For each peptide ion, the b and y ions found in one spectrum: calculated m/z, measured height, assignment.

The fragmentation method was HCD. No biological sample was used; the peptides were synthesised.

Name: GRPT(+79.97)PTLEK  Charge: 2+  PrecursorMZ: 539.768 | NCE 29
147.113 67 y1
214.130 44 b2
276.155 36 y2
389.239 13 y3
433.207 7 y7++
490.287 11 y4
492.197 31 b4
587.340 100 y5
690.297 5 b6
803.381 11 b7
865.407 22 y7
932.424 40 b8

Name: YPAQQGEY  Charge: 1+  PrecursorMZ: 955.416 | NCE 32
182.081 27 y1
261.123 89 b2
311.124 10 y2
332.160 69 b3
460.219 100 b4
496.204 28 y4
588.278 38 b5
624.262 20 y5
645.299 25 b6
774.342 45 b7
792.352 67 y7

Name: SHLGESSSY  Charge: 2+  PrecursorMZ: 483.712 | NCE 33
182.081 100 y1
225.098 65 b2
262.627 1 b5++
269.113 42 y2
338.182 43 b3
395.204 14 b4
524.246 34 b5
611.278 16 b6
698.310 10 b7
785.342 7 b8

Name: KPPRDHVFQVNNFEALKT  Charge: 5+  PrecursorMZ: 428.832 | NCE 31
120.066 15 y1
226.155 4 b2
248.160 44 y2
326.515 1 b8+++
354.700 3 y6++
361.245 13 y3
366.201 7 b6++
369.202 18 b9+++
415.735 21 b7++
432.282 44 y4
440.239 9 b11+++
478.253 6 b12+++
489.269 46 b8++
553.299 100 b9++
561.324 29 y5
594.336 12 b5
602.833 40 b10++
659.854 37 b11++
716.876 19 b12++
830.463 4 b7
977.532 4 b8

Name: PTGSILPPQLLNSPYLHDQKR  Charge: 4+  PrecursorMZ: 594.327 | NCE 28
175.119 5 y1
199.108 3 b2
256.129 2 b3
342.183 2 y5++
343.161 6 b4
398.725 2 y6++
431.272 4 y3
456.245 20 b5
528.783 15 y8++
546.299 6 y4
569.329 60 b6
572.299 13 y9++
602.660 100 y15+++
629.320 35 y10++
666.382 7 b7
683.358 10 y5
685.862 39 y11++
742.404 40 y12++
796.442 4 y6
806.434 11 y13++
854.960 51 y14++
891.493 15 b9
903.487 13 y15++
959.506 2 y7
1004.578 5 b10
1056.558 5 y8
1143.591 4 y9
1257.633 1 y10

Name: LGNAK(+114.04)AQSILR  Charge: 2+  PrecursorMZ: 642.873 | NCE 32
171.113 7 b2
175.119 16 y1
285.156 19 b3
288.203 11 y2
356.193 9 b4
401.287 7 y3
465.280 10 y7++
488.319 20 y4
499.275 2 b9++
500.799 12 y8++
557.820 7 y9++
598.331 10 b5
616.378 38 y5
669.368 5 b6
687.415 100 y6
797.426 2 b7
929.553 43 y7
1000.590 22 y8
1114.633 5 y9
1171.654 8 y10

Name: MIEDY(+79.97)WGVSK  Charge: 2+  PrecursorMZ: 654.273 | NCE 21
147.113 9 y1
234.145 23 y2
245.132 81 b2
374.174 20 b3
390.235 6 y4
489.201 6 b4
532.210 28 y8++
576.314 9 y5
588.752 30 y9++
819.344 15 y6
934.371 42 y7
1063.413 100 y8
1074.400 7 b8
1176.497 15 y9